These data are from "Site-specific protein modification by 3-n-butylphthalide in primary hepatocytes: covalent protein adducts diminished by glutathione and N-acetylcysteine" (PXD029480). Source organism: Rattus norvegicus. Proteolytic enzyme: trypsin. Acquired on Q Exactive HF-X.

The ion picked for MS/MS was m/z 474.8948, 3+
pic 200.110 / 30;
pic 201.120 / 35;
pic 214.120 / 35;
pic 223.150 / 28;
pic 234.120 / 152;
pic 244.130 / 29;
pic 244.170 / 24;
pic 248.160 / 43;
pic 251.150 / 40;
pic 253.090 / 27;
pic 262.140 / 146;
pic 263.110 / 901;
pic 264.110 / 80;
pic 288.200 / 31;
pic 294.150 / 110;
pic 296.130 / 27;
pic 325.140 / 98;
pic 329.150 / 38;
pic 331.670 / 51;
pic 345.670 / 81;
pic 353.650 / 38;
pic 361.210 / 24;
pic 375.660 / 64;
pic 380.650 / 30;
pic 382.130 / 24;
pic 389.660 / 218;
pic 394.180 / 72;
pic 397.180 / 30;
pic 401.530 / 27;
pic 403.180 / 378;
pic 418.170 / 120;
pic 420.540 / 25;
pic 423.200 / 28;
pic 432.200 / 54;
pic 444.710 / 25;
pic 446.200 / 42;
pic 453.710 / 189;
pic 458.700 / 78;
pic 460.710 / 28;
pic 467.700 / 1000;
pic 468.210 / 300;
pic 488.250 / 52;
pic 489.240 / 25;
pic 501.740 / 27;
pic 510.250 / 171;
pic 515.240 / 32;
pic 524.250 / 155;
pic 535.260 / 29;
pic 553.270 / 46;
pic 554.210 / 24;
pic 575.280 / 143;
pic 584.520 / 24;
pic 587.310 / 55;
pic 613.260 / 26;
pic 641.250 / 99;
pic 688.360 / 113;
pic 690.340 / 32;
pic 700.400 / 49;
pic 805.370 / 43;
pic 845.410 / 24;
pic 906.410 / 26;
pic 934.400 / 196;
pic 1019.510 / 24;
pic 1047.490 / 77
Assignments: 263.110 -> y2 +PM[Oxidation], 553.270 -> b6, 690.340 -> b7 +H, 345.670 -> b7^2, 805.370 -> b8 +D, 403.180 -> b8^2, 934.400 -> b9 +E, 467.700 -> b9^2, 1047.490 -> b10 +I, 524.250 -> b10^2, 535.260 -> b6-H2O, 394.180 -> b8-H2O^2, 458.700 -> b9-H2O^2, 515.240 -> b10-H2O^2, 906.410 -> a9
Proposed peptide: VGHSTAHDEIIPM[Oxidation] (confidence 0.65); VGHSTAHDEIIP[Oxidation]M (confidence 0.30)
The site of the modification is ambiguous.
Measured neutral mass: 1421.663 Da